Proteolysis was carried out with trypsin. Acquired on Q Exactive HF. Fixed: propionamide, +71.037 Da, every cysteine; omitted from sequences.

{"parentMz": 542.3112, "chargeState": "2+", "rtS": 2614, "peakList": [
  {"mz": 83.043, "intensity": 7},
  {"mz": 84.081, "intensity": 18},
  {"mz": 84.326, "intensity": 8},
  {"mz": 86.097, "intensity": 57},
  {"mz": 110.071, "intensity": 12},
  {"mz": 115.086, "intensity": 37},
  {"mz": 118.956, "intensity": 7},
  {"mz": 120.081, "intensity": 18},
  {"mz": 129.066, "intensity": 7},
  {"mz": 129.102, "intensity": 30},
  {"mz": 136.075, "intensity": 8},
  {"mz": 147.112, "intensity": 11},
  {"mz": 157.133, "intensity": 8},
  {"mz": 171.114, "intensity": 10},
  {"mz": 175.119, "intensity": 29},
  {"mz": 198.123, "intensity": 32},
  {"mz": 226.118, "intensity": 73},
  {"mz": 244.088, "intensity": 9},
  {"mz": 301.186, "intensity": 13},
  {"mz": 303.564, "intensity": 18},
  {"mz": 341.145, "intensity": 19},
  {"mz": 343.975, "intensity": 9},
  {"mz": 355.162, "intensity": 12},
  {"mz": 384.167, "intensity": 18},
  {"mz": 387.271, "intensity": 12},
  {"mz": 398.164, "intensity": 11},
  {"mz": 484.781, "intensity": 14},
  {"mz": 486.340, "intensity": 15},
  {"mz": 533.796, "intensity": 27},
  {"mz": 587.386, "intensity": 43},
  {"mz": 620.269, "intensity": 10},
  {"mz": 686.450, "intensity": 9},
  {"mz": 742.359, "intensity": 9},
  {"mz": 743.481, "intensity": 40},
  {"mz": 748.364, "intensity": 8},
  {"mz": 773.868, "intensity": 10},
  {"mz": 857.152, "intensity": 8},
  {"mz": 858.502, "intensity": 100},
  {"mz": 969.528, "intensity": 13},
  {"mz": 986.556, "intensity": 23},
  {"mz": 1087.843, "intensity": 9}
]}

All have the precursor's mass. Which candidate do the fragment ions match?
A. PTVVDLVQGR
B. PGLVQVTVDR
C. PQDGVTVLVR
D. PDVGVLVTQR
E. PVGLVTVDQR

C (PQDGVTVLVR). Tally of matched b and y ions: 2 for A, 2 for B, 11 for C, 2 for D and 2 for E.

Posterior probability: 0.99
Fragment ions:
  86.097 imm L/I
  175.119 y1
  198.123 a2
  226.118 b2
  341.145 b3
  387.271 y3
  398.164 b4
  484.781 y9-H2O++
  486.340 y4
  533.796 precursor-NH3++
  587.386 y5
  686.450 y6
  743.481 y7
  858.502 y8
  969.528 y9-NH3
  986.556 y9